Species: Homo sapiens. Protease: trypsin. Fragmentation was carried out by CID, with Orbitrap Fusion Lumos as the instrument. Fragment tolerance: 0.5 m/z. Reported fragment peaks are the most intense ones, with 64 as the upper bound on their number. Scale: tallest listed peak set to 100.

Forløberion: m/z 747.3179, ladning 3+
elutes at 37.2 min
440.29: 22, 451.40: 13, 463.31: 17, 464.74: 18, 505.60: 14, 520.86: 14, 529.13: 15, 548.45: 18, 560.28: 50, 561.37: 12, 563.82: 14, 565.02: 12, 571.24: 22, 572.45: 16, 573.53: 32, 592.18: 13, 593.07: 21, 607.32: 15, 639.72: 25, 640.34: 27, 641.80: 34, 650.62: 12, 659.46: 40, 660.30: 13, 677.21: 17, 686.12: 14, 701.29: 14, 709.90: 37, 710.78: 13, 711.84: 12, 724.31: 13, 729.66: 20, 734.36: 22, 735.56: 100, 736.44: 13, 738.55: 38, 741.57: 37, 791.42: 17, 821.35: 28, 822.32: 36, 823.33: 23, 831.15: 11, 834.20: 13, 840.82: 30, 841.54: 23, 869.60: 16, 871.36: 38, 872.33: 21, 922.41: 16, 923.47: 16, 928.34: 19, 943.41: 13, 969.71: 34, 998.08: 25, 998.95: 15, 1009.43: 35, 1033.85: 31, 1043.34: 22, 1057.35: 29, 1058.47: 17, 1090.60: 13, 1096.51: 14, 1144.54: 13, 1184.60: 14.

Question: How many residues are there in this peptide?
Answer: 17 residues.

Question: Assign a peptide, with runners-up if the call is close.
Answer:
1. (tmtpro)-SSC(mmts)NEGESSSTSYMHQR (99%)

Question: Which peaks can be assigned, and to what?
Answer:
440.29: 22 [y3], 451.40: 13 [?], 463.31: 17 [?], 464.74: 18 [?], 505.60: 14 [?], 520.86: 14 [?], 529.13: 15 [?], 548.45: 18 [?], 560.28: 50 [?], 561.37: 12 [?], 563.82: 14 [b8-H2O(2+)], 565.02: 12 [?], 571.24: 22 [y4], 572.45: 16 [?], 573.53: 32 [?], 592.18: 13 [y10(2+)], 593.07: 21 [?], 607.32: 15 [?], 639.72: 25 [?], 640.34: 27 [?], 641.80: 34 [?], 650.62: 12 [?], 659.46: 40 [?], 660.30: 13 [?], 677.21: 17 [?], 686.12: 14 [?], 701.29: 14 [b11-H2O(2+)], 709.90: 37 [?], 710.78: 13 [?], 711.84: 12 [?], 724.31: 13 [b4-H2O], 729.66: 20 [?], 734.36: 22 [y5], 735.56: 100 [?], 736.44: 13 [?], 738.55: 38 [?], 741.57: 37 [precursor-H2O(3+)], 791.42: 17 [?], 821.35: 28 [y6], 822.32: 36 [?], 823.33: 23 [?], 831.15: 11 [?], 834.20: 13 [?], 840.82: 30 [?], 841.54: 23 [?], 869.60: 16 [?], 871.36: 38 [b5], 872.33: 21 [b5 M+1], 922.41: 16 [y7], 923.47: 16 [?], 928.34: 19 [b6], 943.41: 13 [?], 969.71: 34 [b15(2+)], 998.08: 25 [?], 998.95: 15 [?], 1009.43: 35 [y8], 1033.85: 31 [b16(2+)], 1043.34: 22 [?], 1057.35: 29 [b7], 1058.47: 17 [b7 M+1], 1090.60: 13 [?], 1096.51: 14 [y9], 1144.54: 13 [?], 1184.60: 14 [?].

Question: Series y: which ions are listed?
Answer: y3, y4, y5, y6, y7, y8, y9 and y10.

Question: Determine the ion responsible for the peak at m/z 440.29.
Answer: The peak at m/z 440.29 is y3: the last 3 residues (HQR), charge 1+.

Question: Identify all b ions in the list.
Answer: b5, b6, b7, b15 and b16.

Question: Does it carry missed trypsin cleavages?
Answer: Missed sites: 0.